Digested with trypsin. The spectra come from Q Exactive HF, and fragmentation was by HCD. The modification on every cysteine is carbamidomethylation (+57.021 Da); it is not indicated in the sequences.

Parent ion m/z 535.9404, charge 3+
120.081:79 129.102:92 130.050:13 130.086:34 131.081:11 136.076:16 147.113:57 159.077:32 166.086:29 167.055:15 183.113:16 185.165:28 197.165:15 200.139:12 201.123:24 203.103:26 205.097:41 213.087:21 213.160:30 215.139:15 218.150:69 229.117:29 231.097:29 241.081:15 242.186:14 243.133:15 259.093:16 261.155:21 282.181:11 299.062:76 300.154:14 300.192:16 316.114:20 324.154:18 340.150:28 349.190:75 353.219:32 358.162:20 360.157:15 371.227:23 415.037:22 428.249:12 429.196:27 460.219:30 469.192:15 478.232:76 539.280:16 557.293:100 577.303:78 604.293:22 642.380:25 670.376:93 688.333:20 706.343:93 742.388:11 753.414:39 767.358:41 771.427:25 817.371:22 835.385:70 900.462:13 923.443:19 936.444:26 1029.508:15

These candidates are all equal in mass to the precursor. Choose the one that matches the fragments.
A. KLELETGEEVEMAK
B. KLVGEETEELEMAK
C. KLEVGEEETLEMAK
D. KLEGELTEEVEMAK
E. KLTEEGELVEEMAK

Best fit: D
Counting the matched b and y ions gives 12 for A, 5 for B, 6 for C, 15 for D and 7 for E.

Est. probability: 0.99
Assigned peaks:
- 557.29: b5+
- 670.38: b6+
- 706.34: y6+
- 129.10: y1-H2O+
- 577.30: y5+
- 478.23: y4+
- 349.19: y3+
- 835.39: y7+
- 218.15: y2+
- 147.11: y1+
- 753.41: b7-H2O+
- 130.09: y1-NH3+
- 353.22: b3-H2O+
- 460.22: y4-H2O+
- 231.10: int. TE
- 229.12: int. EV
- 340.15: int. EEV-H2O
- 429.20: int. LEGE
- 203.10: int. TE-CO
- 642.38: a6+
- 771.43: b7+
- 201.12: y2-NH3+
- 371.23: b3+
- 817.37: y7-H2O+
- 213.09: int. TE-H2O
- 358.16: int. EEV
- 316.11: int. EGE
- 688.33: y6-H2O+
- 539.28: b5-H2O+
- 259.09: int. EE
- 241.08: int. EE-H2O
- 215.14: int. LT
- 243.13: int. LE
- 1029.51: b9+
- 360.16: int. VEM
- 242.19: b2+
- 300.15: int. LEG
- 900.46: b8+
- 200.14: y2-H2O+
- 428.25: b4+